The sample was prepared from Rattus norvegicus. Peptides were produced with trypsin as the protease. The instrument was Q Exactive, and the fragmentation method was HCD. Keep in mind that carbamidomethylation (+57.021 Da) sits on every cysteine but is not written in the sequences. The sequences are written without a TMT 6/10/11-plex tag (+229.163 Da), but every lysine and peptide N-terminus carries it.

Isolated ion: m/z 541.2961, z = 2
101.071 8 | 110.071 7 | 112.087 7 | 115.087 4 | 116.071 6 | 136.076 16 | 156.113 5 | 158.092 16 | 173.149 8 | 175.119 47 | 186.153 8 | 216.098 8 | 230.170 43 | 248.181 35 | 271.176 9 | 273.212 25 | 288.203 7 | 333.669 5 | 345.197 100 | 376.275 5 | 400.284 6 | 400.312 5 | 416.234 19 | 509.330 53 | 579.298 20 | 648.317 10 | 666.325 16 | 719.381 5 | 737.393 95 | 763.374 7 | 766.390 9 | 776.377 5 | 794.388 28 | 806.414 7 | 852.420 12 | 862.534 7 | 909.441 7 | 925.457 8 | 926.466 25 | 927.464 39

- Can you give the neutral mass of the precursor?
  A neutral mass of 1080.578 Da follows from (m/z − 1.00728) × 2.

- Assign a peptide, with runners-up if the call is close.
  N[Deamidated]AYSQIR (prob. 99%)

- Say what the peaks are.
  y1 175.119, y2 288.203, y6 737.393, b1 345.197, b2 416.234, b3 579.298, b4 666.325, b5 794.388, y1-17 158.092, y2-17 271.176, y6-18 719.381, b4-18 648.317, b5-18 776.377, a5 766.390, SQ internal 216.098, immonium Q 101.071, immonium R-17 112.087, immonium Y 136.076, tag ion 230.170

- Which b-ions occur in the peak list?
  b1, b2, b3, b4 and b5.

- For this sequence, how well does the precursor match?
  Computed m/z 541.2956, giving +0.9 ppm error.